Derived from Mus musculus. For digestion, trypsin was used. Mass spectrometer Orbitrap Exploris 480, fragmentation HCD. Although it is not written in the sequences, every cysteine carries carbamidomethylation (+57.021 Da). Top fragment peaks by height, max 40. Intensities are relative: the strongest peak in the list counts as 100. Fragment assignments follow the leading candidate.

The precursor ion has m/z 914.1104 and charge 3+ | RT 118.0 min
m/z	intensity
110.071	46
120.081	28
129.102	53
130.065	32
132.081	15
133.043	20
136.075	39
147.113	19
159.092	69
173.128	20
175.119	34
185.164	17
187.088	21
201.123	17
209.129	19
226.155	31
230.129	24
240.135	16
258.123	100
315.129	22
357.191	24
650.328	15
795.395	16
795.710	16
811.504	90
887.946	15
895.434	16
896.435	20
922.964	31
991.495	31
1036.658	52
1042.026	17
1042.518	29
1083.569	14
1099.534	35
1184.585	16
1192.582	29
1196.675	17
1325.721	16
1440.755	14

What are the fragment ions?
175.119 y(1), 811.504 y(7), 1036.658 y(9), 1196.675 y(10), 1325.721 y(11), 1440.755 y(12), 922.964 y(16)++, 991.495 y(17)++, 1042.026 y(18)++, 1099.534 y(19)++, 1192.582 y(20)++, 258.123 b(2), 357.191 b(3), 230.129 a(2), 226.155 PK internal, 110.071 H immonium, 120.081 F immonium, 133.043 C(cam) immonium, 159.092 W immonium

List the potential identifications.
{"AWVWN(deam)THADFADECPKPELLAIR": "probable, 95%"}

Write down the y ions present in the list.
y1, y7, y9, y10, y11, y12, y16, y17, y18, y19 and y20.

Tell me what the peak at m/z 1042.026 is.
m/z: 1042.026 | Ion: y(18)++ | Description: the last 18 residues (THADFADECPKPELLAIR), charge 2+